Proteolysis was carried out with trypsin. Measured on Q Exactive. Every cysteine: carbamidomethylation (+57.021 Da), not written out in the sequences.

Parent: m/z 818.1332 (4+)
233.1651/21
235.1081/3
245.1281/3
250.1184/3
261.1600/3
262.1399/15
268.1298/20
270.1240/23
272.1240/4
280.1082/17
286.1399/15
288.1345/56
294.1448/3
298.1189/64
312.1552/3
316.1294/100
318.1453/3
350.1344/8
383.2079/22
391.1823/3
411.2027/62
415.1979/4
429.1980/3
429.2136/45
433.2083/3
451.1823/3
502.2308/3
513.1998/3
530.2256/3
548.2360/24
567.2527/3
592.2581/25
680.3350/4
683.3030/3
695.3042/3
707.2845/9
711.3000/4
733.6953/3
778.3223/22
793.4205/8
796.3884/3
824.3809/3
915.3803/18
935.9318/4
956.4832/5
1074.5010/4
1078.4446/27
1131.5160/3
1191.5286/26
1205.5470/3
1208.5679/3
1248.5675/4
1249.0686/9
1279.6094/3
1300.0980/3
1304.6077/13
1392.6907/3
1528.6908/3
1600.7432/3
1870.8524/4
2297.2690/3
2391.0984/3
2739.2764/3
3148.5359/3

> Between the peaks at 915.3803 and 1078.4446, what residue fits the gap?
The step is 163.0643; tyrosine (Y) has residue mass 163.0633 and matches it.

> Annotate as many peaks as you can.
262.1399 (y_2), 391.1823 (y_3), 592.2581 (y_5), 707.2845 (y_6), 778.3223 (y_7), 915.3803 (y_8), 1078.4446 (y_9), 1191.5286 (y_10), 1304.6077 (y_11), 1528.6908 (y_13), 1870.8524 (y_17), 935.9318 (y_17²⁺), 1131.5160 (y_20²⁺), 1248.5675 (y_22²⁺), 316.1294 (b_2), 429.2136 (b_3), 2391.0984 (y_21-H2O), 298.1189 (b_2-H2O), 411.2027 (b_3-H2O), 288.1345 (a_2), 233.1651 (internal-LF-CO), 235.1081 (internal-SF), 245.1281 (internal-FP), 261.1600 (internal-LF), 268.1298 (internal-PTS-H2O), 272.1240 (internal-AAE), 286.1399 (internal-PTS), 350.1344 (internal-SFD), 433.2083 (internal-FPTS), 451.1823 (internal-TSFD), 513.1998 (internal-SFDY), 548.2360 (internal-PTSFD), 711.3000 (internal-PTSFDY), 1249.0686 (y_22²⁺ isotope)

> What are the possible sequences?
EWLFPTSFDYLAAEASHLIYHADSNEDK
Estimated probability: 0.99

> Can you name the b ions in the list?
b2 and b3.

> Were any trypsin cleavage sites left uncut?
No.